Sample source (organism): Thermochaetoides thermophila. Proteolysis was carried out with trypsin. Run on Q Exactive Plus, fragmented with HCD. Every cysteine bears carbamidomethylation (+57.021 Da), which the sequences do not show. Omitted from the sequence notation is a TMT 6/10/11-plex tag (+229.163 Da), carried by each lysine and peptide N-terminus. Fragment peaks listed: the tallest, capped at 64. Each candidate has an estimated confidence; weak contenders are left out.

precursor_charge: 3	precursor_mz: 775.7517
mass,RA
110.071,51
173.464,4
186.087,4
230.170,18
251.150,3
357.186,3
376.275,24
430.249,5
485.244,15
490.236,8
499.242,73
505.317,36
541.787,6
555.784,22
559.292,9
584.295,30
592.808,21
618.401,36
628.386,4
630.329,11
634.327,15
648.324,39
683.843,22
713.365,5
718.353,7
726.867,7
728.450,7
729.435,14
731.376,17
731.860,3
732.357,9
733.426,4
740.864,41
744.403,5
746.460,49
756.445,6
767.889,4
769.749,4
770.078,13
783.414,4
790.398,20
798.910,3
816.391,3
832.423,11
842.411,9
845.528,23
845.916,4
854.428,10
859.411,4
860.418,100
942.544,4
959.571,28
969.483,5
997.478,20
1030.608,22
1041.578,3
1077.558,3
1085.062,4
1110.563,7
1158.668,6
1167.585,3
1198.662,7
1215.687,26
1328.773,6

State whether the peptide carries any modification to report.
No modifications to list.

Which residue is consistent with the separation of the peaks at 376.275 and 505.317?
The residue matching the gap of 129.042 is glutamate (E), residue mass 129.043.

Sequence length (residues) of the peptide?
The peptide has 17 residues.

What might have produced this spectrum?
AEEATEHLGQANVQIEK, 99%

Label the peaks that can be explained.
860.42	b6
499.24	b7 2+
110.07	immonium H
746.46	y4
740.86	b12 2+
648.32	b10 2+
618.40	y3
505.32	y2
584.30	b9 2+
959.57	y6
1215.69	y9
376.28	y1
845.53	y5
683.84	b11 2+
555.78	b8 2+
1030.61	y7
997.48	b7
790.40	b13 2+
230.17	whole tag
731.38	b5
729.44	y4-NH3
770.08	parent-NH3 3+
832.42	a6
630.33	b4
854.43	b14 2+
559.29	b3
842.41	b6-H2O
732.36	b12-NH3 2+
490.24	b7-H2O 2+
728.45	y4-H2O
1198.66	y9-NH3
1110.56	b8
1328.77	y10
1158.67	y8
713.37	b5-H2O
969.48	a7
430.25	b2
942.54	y6-NH3
845.92	b14-NH3 2+
186.09	int GQ
769.75	parent-H2O 3+
1167.59	b9
251.15	int HL
731.86	b12-H2O 2+

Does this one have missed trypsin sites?
Missed cleavages: none.

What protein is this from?
t-SNARE coiled-coil homology domain-containing protein (CTHT_0062890, G0SE89, Chaetomium thermophilum), residues 291 to 307.

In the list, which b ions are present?
b2, b3, b4, b5, b6, b7, b8, b9, b10, b11, b12, b13 and b14.

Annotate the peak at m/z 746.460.
The ion y4 accounts for m/z 746.460: the last 4 residues (QIEK), charge 1+.